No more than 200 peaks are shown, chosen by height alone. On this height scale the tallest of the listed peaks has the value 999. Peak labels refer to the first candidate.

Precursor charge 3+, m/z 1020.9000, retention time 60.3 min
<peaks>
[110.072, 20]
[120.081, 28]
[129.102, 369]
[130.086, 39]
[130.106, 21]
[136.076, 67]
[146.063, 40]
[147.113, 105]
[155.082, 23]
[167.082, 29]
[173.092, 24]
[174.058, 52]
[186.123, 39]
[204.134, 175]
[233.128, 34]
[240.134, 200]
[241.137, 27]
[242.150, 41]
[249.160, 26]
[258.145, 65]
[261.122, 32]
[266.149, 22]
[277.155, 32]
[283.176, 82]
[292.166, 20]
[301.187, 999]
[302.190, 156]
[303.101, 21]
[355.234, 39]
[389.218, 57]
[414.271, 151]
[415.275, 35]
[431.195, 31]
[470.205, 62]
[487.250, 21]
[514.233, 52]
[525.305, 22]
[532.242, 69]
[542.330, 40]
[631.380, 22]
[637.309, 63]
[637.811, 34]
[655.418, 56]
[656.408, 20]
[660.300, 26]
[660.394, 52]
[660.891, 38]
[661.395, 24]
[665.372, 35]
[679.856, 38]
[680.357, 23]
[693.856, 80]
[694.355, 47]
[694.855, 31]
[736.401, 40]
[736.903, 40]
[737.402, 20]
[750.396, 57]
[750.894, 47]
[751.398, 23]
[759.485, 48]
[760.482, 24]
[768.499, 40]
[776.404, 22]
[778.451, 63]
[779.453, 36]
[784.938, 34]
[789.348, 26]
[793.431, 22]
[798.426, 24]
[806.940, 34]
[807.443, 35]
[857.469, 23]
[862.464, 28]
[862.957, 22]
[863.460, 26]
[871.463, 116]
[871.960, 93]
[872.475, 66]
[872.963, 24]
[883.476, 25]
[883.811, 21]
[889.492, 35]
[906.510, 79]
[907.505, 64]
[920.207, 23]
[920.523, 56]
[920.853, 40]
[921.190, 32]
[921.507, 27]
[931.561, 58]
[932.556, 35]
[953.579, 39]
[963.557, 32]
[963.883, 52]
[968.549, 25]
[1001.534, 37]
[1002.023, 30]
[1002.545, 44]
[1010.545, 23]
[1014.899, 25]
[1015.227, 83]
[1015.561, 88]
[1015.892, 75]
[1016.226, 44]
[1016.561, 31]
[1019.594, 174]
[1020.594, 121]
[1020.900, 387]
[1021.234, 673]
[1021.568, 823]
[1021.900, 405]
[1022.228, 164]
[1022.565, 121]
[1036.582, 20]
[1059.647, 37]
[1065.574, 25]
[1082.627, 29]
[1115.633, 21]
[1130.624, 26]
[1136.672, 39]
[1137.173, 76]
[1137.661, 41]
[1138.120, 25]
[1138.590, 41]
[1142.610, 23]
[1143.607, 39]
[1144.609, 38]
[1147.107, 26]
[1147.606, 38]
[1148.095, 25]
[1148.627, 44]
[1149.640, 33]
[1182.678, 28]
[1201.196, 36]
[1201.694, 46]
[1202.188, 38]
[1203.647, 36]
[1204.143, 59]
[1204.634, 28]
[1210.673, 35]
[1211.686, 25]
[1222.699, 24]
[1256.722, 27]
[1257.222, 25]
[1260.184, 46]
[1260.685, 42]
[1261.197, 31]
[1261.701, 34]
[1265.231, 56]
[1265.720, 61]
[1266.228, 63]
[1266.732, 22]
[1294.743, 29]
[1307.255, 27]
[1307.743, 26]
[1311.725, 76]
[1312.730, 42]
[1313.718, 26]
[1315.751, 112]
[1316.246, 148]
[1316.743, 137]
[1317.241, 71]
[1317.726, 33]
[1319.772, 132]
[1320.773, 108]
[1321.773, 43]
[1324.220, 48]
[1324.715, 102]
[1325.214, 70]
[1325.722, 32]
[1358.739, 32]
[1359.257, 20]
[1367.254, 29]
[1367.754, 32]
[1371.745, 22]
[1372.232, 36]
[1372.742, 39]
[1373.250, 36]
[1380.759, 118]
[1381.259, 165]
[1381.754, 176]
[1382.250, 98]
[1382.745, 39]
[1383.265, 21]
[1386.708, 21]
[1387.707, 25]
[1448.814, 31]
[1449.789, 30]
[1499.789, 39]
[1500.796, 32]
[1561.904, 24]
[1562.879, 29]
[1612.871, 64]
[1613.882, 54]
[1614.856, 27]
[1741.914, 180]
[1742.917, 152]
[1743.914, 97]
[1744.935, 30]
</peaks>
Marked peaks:
y1 +K	147.113
y2 +G	204.134
y3 +P	301.187
y4 +L	414.271
y5 +Q	542.330
y6 +L	655.418
y7 +L	768.499
y8 +Y	931.561
y9 +K	1059.647
y11 +PY	1319.772
y11++	660.394
y12 +E	1448.814
y13 +L	1561.904
y19++	1136.672
y20++ +E	1201.196
y21++ +Q	1265.231
y22++ +T	1315.751
y23+++ +K	920.207
b1 +(ac)-M	174.058
b2 +E	303.101
b3 +K	431.195
b4 +T	532.242
b5 +Q	660.300
b6 +E	789.348
b10++	637.309
b11 +I	1386.708
b11++	693.856
b12 +L	1499.789
b12++	750.396
b13 +L	1612.871
b13++	806.940
b14 +E	1741.914
b14++	871.463
b17++ +PYK	1065.574
b18++ +Y	1147.107
b19++ +L	1203.647
b20++ +L	1260.184
b21++ +Q	1324.220
b22++ +L	1380.759
y1-H2O	129.102
y1-NH3	130.086
y2-H2O	186.123
y3-H2O	283.176
y5-NH3	525.305
y21-NH3++	1256.722
b4-H2O	514.233
b13-NH3++	798.426
b14-H2O++	862.464
b18-NH3++	1138.590
b22-H2O++	1371.745
a1	146.063
parent-H2O+++	1014.899
parent-NH3+++	1015.227
parent+++	1020.900
int(PG)	155.082
int(PY-CO)	233.128
int(EK-H2O)	240.134
int(LQ)	242.150
int(YL-CO)	249.160
int(EK)	258.145
int(PY)	261.122
int(YL)	277.155
int(YK)	292.166
int(LLQ)	355.234
int(PYK)	389.218
int(EKTQ)	487.250
int(PYKYLL)	778.451
imm. Y	136.076
y1-H2O isotope	130.106
int(EK-H2O) isotope	241.137
y3 isotope	302.190
y4 isotope	415.275
b10++ isotope	637.811
y11++ isotope	660.891
y11++ 2nd isotope	661.395
b11++ isotope	694.355
b11++ 2nd isotope	694.855
b12++ isotope	750.894
b12++ 2nd isotope	751.398
int(PYKYLL) isotope	779.453
b13++ isotope	807.443
b14++ isotope	871.960
y8 isotope	932.556
parent-NH3+++ isotope	1015.561
parent-NH3+++ 2nd isotope	1015.892
parent-NH3+++ 3rd isotope	1016.226
parent+++ isotope	1021.234
parent+++ 2nd isotope	1021.568
parent+++ 3rd isotope	1021.900
y19++ isotope	1137.173
b18++ isotope	1147.606
y20++ isotope	1201.694
y20++ 2nd isotope	1202.188
b19++ isotope	1204.143
y21-NH3++ isotope	1257.222
b20++ isotope	1260.685
b20++ 2nd isotope	1261.197
b20++ 3rd isotope	1261.701
y22++ isotope	1316.246
y22++ 2nd isotope	1316.743
y22++ 3rd isotope	1317.241
y11 isotope	1320.773
y11 2nd isotope	1321.773
b21++ isotope	1324.715
b21++ 2nd isotope	1325.214
b21++ 3rd isotope	1325.722
b22++ isotope	1381.259
b22++ 2nd isotope	1381.754
b22++ 3rd isotope	1382.250
b11 isotope	1387.707
b12 isotope	1500.796
b13 isotope	1613.882
b14 isotope	1742.917
b14 2nd isotope	1743.914
Hits:
1. (ac)-MEKTQETVQRILLEPYKYLLQLPGK (99%)
Modified residues: acetylation on the N-terminus | Monoisotopic mass: 3059.6729 Da | Protein's organism: Homo sapiens

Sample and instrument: The origin of the sample is Homo sapiens. Protease: trypsin. The technique used to fragment the peptides was HCD.